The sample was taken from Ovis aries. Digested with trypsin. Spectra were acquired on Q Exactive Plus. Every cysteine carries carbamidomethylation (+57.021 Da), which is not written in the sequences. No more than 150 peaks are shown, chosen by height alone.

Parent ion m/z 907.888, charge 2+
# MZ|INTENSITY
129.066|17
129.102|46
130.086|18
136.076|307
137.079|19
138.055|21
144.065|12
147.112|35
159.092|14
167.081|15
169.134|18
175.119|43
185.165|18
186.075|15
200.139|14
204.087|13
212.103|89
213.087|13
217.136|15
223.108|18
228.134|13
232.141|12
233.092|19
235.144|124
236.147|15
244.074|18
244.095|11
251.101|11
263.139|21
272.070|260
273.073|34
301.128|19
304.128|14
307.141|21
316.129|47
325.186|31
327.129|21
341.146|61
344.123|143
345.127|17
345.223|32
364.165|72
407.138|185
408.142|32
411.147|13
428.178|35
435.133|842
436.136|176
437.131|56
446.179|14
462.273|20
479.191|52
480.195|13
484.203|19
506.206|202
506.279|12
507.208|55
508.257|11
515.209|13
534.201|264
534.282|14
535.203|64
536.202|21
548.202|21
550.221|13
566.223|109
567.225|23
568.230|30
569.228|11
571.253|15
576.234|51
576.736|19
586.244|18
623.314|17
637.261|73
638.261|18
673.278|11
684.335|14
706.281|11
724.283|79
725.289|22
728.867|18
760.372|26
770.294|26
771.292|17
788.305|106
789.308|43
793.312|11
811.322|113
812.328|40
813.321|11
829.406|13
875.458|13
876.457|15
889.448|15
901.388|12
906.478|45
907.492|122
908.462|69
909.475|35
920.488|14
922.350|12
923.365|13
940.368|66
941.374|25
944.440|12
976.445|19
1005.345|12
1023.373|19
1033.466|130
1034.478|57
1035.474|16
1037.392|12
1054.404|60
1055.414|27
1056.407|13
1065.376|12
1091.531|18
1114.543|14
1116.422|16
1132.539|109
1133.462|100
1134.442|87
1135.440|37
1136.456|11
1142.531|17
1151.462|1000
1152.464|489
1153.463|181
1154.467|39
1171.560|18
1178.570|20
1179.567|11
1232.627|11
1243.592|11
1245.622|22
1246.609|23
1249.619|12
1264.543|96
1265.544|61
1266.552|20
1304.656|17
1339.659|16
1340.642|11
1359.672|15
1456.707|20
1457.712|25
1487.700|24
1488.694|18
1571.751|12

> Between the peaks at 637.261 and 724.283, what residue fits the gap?
The two peaks differ by 87.022; this matches serine (S), residue mass 87.032.

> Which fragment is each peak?
129.102 (y1-H2O+) | 130.086 (y1-NH3+) | 136.076 (Y immonium) | 137.079 (Y immonium iso1) | 147.112 (y1+) | 212.103 (internal PN) | 235.144 (internal YV-CO) | 236.147 (internal YV-CO iso1) | 263.139 (internal YV) | 272.070 (b2-NH3+) | 273.073 (b2-NH3+ iso1) | 307.141 (y2+) | 325.186 (internal IPN) | 341.146 (internal PNE) | 364.165 (y3+) | 428.178 (internal PNES) | 435.133 (b3-NH3+) | 436.136 (b3-NH3+ iso1) | 479.191 (y4+) | 480.195 (y4+ iso1) | 515.209 (internal PNESS) | 534.201 (b4-NH3+) | 535.203 (b4-NH3+ iso1) | 536.202 (b4-NH3+ iso2) | 566.223 (y5+) | 567.225 (y5+ iso1) | 576.234 (y11++) | 576.736 (y11++ iso1) | 586.244 (internal PNESSA) | 637.261 (y6+) | 638.261 (y6+ iso1) | 706.281 (y7-H2O+) | 724.283 (y7+) | 725.289 (y7+ iso1) | 793.312 (y8-H2O+) | 811.322 (y8+) | 812.328 (y8+ iso1) | 922.350 (y9-H2O+) | 940.368 (y9+) | 941.374 (y9+ iso1) | 1037.392 (y10-NH3+) | 1054.404 (y10+) | 1055.414 (y10+ iso1) | 1133.462 (y11-H2O+) | 1134.442 (y11-NH3+) | 1135.440 (y11-NH3+ iso1) | 1151.462 (y11+) | 1152.464 (y11+ iso1) | 1153.463 (y11+ iso2) | 1154.467 (y11+ iso3) | 1264.543 (y12+) | 1265.544 (y12+ iso1) | 1266.552 (y12+ iso2)

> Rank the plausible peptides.
QCYVIPNESSASDGCK
Confidence: confident

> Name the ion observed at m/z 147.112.
The m/z 147.112 peak is y1+, meaning the last residue (K), charge 1+.

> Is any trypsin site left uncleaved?
Missed cleavages: none.

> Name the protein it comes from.
Uncharacterized protein (MSMB, A0AC11BUX4), residues 55 to 70 (shared; other genes: 1).

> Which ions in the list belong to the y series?
y1, y2, y3, y4, y5, y6, y7, y8, y9, y10, y11 and y12.